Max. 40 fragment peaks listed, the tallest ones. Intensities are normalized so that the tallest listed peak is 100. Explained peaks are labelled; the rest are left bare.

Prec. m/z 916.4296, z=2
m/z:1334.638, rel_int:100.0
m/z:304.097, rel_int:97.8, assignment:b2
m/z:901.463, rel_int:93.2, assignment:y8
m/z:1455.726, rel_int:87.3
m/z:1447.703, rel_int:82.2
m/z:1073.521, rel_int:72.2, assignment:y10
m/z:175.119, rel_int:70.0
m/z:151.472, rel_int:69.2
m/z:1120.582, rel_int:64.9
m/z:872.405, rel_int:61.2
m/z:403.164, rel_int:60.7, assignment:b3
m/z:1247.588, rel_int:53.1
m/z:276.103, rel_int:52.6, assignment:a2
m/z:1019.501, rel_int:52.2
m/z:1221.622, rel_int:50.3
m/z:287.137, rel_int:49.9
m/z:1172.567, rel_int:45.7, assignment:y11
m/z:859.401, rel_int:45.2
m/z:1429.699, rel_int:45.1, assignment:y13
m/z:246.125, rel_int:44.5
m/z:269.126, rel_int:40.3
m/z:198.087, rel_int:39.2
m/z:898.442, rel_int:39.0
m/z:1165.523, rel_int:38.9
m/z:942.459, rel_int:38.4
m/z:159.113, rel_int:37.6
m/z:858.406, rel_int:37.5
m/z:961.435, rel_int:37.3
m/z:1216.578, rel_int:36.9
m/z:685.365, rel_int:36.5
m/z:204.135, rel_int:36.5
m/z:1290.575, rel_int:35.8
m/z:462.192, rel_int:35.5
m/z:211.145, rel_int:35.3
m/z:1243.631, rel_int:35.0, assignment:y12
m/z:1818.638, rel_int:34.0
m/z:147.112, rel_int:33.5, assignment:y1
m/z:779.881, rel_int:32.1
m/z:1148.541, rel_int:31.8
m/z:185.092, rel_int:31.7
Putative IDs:
#1 [Carbamyl]-MEVWAVGDPSEEQLAK 35%
#2 another sequence or form 65%
Neutral mass: 1830.845 Da

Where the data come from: Species sampled: Homo sapiens. Recorded for this sample: strain: HEK-293T; material: cells; genotype: Flag-CDK4 overexpression; treatment: anti-Flag immunoprecipitation; time: 48 h after transfection; extract: Flag M2-agarose pull-down, SDS-PAGE. The enzyme used for digestion was trypsin. How were the spectra acquired? On Orbitrap Fusion Lumos, using HCD.